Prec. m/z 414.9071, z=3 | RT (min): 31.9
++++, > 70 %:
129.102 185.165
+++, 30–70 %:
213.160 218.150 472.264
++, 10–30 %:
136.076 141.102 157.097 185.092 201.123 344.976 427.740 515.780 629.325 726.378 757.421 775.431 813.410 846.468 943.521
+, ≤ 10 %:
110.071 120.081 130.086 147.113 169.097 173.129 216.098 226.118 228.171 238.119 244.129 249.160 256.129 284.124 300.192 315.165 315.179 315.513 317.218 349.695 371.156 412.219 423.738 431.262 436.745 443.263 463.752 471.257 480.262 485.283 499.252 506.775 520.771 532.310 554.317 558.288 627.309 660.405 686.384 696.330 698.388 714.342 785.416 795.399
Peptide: VLSPADKTNVKA 0.99
Modified residues: none
Theoretical neutral mass: 1241.6980 Da
Precursor error: +1.2 ppm
Intensity explained: 59%
Cleavages seen: 9 of 11
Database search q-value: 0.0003
Protein: Hemoglobin subunit alpha (HBA1, P69905)
Protein positions: 2-13
Species: Homo sapiens
Residues whose order the peaks leave open: V1-L2, K11-A12
Peak labels: 141.102: internal-PA-28, 157.097: internal-SP-28, 169.097: internal-PA, 185.092: internal-SP, 185.165: a2, 201.123: y2-17, 213.160: b2, 216.098: internal-TN, 218.150: y2, 228.171: internal-VK, 238.119: internal-SPA-18, 244.129: internal-DK, 256.129: internal-SPA, 284.124: internal-PAD, 300.192: b3, 315.165: internal-ADK, 315.179: y9^3, 317.218: y3, 371.156: internal-SPAD, 412.219: internal-PADK, 423.738: y8^2, 431.262: y4, 443.263: internal-KTNV, 463.752: b9^2, 472.264: y9^2, 506.775: y10-18^2, 515.780: y10^2, 532.310: y5, 627.309: internal-PADKTN, 660.405: y6, 757.421: y7-18, 775.431: y7, 846.468: y8, 943.521: y9

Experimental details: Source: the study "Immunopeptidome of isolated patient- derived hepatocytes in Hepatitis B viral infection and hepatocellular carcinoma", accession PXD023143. Source species: Homo sapiens. Protease treatment was omitted before the peptides were measured. Acquisition details: instrument Orbitrap Fusion Lumos, fragmentation HCD.